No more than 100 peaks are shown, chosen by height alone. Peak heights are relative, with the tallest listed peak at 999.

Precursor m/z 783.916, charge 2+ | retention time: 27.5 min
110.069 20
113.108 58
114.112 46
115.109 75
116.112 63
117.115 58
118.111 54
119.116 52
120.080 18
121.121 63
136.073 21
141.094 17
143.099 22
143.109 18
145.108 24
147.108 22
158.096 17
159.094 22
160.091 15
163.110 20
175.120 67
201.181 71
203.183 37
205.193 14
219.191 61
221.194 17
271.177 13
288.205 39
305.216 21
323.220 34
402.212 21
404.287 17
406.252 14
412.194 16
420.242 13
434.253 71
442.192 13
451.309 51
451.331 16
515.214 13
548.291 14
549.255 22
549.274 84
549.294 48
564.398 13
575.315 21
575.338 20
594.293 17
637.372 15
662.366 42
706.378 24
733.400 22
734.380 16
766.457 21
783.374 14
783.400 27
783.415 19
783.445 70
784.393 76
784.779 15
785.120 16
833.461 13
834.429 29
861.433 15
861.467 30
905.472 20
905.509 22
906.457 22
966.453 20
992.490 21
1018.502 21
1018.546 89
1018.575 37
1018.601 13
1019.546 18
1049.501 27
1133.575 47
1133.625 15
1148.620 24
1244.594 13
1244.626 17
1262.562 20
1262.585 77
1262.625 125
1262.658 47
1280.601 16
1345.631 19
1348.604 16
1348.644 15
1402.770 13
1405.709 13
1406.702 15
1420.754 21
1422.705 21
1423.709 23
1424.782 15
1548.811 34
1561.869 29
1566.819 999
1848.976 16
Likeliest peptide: [iTRAQ8plex]-EDLAQMGVMIR (0.99)
PTMs: an iTRAQ 8-plex tag on the N-terminus; Formula: C59[13C]7H115N18[15N]O20S2; Calculated monoisotopic mass: 1565.8212 Da; Matched intensity: 58%; Bonds covered: 9 of 10; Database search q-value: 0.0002; Precursor neutral mass: 1565.817 Da
Ion assignments: tag reporter at 113.11 | tag reporter at 114.11 | tag reporter at 115.11 | tag reporter at 116.11 | tag reporter at 117.12 | tag reporter at 118.11 | tag reporter at 119.12 | tag reporter at 121.12 | y1 at 175.12 | y2-NH3 at 271.18 | y2 at 288.21 | y3-NH3 at 402.21 | a1 at 406.25 | b1 at 434.25 | b2 at 549.27 | y5 at 575.34 | b3 at 662.37 | y6 at 706.38 | b4 at 733.40 | a5 at 833.46 | y7 at 834.43 | b5 at 861.47 | y8 at 905.47 | b6 at 992.49 | y9 at 1018.55 | y9 13C at 1019.55 | b7 at 1049.50 | y10 at 1133.58 | b9-NH3 at 1262.63 | precursor at 1566.82

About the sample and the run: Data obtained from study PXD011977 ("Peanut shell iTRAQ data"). The sample was sourced from Arachis hypogaea. Sample details: run type: fraction series; material: shell; extract: high-pH reversed-phase peptide fraction; itraq channels: mixed treatment conditions. Proteolytic enzyme: trypsin. Mass spectrometer used: TripleTOF 5600.